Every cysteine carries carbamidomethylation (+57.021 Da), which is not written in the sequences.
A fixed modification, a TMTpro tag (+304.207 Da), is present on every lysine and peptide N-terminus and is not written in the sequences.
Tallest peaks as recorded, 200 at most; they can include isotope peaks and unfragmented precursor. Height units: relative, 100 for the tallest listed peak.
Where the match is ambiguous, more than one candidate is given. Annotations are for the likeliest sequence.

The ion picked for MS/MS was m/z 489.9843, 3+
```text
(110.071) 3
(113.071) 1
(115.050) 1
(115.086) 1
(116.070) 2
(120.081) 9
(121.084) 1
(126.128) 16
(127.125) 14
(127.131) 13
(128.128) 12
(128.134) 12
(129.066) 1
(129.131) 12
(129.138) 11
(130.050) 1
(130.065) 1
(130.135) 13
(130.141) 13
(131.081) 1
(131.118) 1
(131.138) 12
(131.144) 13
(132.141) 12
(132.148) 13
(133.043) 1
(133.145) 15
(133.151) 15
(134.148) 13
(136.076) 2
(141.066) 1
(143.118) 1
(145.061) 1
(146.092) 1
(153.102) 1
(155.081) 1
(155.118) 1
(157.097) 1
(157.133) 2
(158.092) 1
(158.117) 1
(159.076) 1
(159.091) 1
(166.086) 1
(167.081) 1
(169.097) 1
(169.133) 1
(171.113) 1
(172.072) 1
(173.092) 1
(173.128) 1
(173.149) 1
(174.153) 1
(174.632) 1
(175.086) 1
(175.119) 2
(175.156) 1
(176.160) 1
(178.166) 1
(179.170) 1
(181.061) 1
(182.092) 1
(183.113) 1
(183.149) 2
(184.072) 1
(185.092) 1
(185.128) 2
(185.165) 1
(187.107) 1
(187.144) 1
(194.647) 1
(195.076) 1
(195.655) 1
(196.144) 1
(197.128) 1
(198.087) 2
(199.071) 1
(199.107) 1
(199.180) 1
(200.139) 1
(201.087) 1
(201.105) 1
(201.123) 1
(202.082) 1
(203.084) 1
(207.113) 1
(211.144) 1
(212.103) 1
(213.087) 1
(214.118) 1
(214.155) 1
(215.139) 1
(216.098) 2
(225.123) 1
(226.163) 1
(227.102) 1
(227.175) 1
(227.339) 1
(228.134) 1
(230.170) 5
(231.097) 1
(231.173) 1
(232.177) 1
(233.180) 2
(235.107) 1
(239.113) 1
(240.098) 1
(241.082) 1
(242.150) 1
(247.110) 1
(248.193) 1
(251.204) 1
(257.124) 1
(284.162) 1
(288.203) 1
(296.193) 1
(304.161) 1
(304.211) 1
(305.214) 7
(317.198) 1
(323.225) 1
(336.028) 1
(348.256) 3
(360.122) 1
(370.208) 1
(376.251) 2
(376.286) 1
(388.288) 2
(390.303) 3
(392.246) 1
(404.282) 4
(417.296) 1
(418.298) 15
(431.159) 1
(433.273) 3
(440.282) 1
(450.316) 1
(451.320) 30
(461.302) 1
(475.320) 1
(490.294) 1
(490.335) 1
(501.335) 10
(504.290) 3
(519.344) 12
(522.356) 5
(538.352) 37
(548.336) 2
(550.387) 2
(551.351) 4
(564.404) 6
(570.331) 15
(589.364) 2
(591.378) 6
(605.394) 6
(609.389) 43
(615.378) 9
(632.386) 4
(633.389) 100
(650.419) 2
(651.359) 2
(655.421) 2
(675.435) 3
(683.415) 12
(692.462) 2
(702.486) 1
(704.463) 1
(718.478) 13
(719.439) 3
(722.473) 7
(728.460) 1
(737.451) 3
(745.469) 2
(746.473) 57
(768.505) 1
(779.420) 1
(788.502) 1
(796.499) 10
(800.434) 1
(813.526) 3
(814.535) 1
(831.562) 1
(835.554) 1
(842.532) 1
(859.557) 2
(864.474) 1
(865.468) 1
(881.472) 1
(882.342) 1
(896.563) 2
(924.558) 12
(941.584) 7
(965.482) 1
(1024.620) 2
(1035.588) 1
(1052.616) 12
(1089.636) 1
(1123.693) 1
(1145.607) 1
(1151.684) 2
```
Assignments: 451.32 -> y1 +K, 226.16 -> y1++, 538.35 -> y2 +S, 609.39 -> y3 +A, 722.47 -> y4 +L, 835.55 -> y5 +L, 418.30 -> b1 +L, 519.34 -> b2 +T, 633.39 -> b3 +N, 746.47 -> b4 +L, 859.56 -> b5 +L, 591.38 -> y3-H2O, 296.19 -> y3-H2O++, 704.46 -> y4-H2O, 501.34 -> b2-H2O, 615.38 -> b3-H2O, 728.46 -> b4-H2O, 842.53 -> b5-NH3, 390.30 -> a1, 605.39 -> a3, 718.48 -> a4, 831.56 -> a5, 131.08 -> internal AS-CO, 141.07 -> internal AS-H2O, 157.13 -> internal LA-CO, 159.08 -> internal AS, 185.13 -> internal LA, 198.09 -> internal TN-H2O, 199.18 -> internal LL-CO, 200.14 -> internal NL-CO, 216.10 -> internal TN, 227.18 -> internal LL, 228.13 -> internal NL, 305.21 -> whole tag, 126.13 -> reporter ion, 127.13 -> reporter ion, 127.13 -> reporter ion, 128.13 -> reporter ion, 128.13 -> reporter ion, 129.13 -> reporter ion, 129.14 -> reporter ion, 130.14 -> reporter ion, 130.14 -> reporter ion, 131.14 -> reporter ion, 131.14 -> reporter ion, 132.14 -> reporter ion, 132.15 -> reporter ion, 133.15 -> reporter ion, 133.15 -> reporter ion, 134.15 -> reporter ion
Putative peptide: LTNLLASK, 99%
Elemental formula: C54[13C]14H120N12[15N]4O18
Theoretical neutral mass: 1466.9318 Da
Mass error: -0.5 ppm
Share of listed intensity explained: 73%
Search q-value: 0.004
Species: Rattus norvegicus
Precursor neutral mass: 1466.931 Da

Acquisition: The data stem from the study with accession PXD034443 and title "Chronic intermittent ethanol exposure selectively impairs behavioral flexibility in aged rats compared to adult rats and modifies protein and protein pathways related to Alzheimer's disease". Sample origin: Rattus norvegicus. The sample: material: hippocampus; time: young adult (8 weeks old at start); tmt mix: ethanol gavage and water gavage rats; fraction: 24. The proteins were cleaved with trypsin. Instrument = Q Exactive HF.